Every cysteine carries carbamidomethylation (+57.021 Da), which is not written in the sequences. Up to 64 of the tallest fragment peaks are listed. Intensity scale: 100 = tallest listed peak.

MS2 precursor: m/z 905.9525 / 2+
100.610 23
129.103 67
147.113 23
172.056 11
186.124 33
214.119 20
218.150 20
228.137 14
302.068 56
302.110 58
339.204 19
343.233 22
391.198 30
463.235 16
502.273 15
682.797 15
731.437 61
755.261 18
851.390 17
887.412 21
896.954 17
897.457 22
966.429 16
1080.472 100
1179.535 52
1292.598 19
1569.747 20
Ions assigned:
| m/z | ion |
|---|---|
| 147.11 | y1 +K |
| 218.15 | y2 +A |
| 463.24 | y4 +NM |
| 851.39 | y8 |
| 966.43 | y9 +D |
| 1080.47 | y10 +N |
| 1179.54 | y11 +V |
| 1292.60 | y12 +L |
| 1569.75 | y14 +NY |
| 731.44 | b6 |
| 129.10 | y1-H2O |
| 339.20 | b3-NH3 |
| 502.27 | b4-NH3 |
| 896.95 | p-H2O++ |
| 897.46 | p-NH3++ |
| 186.12 | int. VN-CO |
| 214.12 | int. VN |
| 228.14 | int. LN |
| 391.20 | int. LNY |
Candidate peptides:
  KLNYLVNDEGTTNMAK	0.99
Elemental formula: C77H127N21O27S
Theoretical neutral mass: 1809.8931 Da
Mass error: -1.5 ppm
Backbone bonds with an ion: 9 of 15
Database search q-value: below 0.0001
Source protein: dTDP-4-dehydrorhamnose reductase (BSQ49_04025, A0A3Q8C941)
Order not shown by the fragments: K1-L2, N3-Y4, E9-T12, N13-M14

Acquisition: Sample details: organism: Liquorilactobacillus hordei; strain: TMW 1.1822; material: whole culture cells; treatment: none (single culture); time: 10 hour; medium: water kefir medium. Protein cleavage by trypsin. The instrument was Q Exactive HF, and the fragmentation method was HCD.